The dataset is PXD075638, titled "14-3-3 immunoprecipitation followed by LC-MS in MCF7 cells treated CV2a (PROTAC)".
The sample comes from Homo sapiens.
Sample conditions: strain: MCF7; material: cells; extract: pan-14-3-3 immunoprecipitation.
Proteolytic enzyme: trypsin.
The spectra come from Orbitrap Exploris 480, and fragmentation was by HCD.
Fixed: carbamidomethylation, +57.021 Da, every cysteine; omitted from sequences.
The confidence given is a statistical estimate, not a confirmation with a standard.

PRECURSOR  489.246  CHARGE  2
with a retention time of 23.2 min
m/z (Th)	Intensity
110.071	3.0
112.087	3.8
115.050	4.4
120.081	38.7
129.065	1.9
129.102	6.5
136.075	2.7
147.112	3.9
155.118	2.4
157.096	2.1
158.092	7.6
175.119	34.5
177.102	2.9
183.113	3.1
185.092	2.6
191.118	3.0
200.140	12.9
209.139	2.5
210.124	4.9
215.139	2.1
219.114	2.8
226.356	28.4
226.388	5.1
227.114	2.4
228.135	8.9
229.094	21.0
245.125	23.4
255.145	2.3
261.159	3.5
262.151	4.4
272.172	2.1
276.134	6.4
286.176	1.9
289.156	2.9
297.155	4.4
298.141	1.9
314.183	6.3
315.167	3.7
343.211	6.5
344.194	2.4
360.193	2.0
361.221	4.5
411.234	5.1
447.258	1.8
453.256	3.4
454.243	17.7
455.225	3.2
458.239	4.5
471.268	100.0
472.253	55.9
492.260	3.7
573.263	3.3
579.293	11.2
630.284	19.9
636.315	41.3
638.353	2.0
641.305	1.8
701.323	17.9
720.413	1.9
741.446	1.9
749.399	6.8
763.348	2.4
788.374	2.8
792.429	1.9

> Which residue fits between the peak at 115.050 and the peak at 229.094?
The separation is 114.044, consistent with asparagine (N) at residue mass 114.043.

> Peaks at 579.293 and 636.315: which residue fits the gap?
gap=57.022; residue=glycine (G); residue mass=57.021

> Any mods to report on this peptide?
No reportable modification.

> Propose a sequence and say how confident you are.
GGNLGSMSVR
Estimated probability: 98%
Not ruled out: none found

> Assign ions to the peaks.
imm. R-NH3 at 112.087, b2 at 115.050, y1-NH3 at 158.092, y1 at 175.119, b3 at 229.094, y3-H2O at 343.211, y3-NH3 at 344.194, y3 at 361.221, y4 at 492.260, y5 at 579.293, y6 at 636.315, y7 at 749.399

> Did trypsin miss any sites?
None present.

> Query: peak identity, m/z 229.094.
The peak at m/z 229.094 is b3: the first 3 residues (GGN), charge 1+.